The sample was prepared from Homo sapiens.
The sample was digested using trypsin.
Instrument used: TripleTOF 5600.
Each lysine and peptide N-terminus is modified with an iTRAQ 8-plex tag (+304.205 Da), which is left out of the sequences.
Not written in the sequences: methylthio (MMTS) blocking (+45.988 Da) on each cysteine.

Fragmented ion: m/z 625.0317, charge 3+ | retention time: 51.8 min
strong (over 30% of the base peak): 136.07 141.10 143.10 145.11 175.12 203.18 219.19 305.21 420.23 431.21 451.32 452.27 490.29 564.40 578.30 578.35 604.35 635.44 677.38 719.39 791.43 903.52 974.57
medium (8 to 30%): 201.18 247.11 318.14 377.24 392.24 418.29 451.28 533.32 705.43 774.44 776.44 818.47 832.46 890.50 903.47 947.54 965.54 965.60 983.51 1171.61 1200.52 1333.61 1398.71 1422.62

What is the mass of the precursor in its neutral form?
It comes to 1872.073 Da, via (m/z − 1.00728) × 3.

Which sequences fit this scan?
- DLADLAAYTALK | 0.99

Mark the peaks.
136.07 -> Imm-Y, 392.24 -> a1, 420.23 -> b1, 451.32 -> y1, 533.32 -> b2, 564.40 -> y2, 604.35 -> b3, 635.44 -> y3, 719.39 -> b4, 832.46 -> b5, 903.52 -> b6

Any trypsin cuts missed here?
The peptide contains none.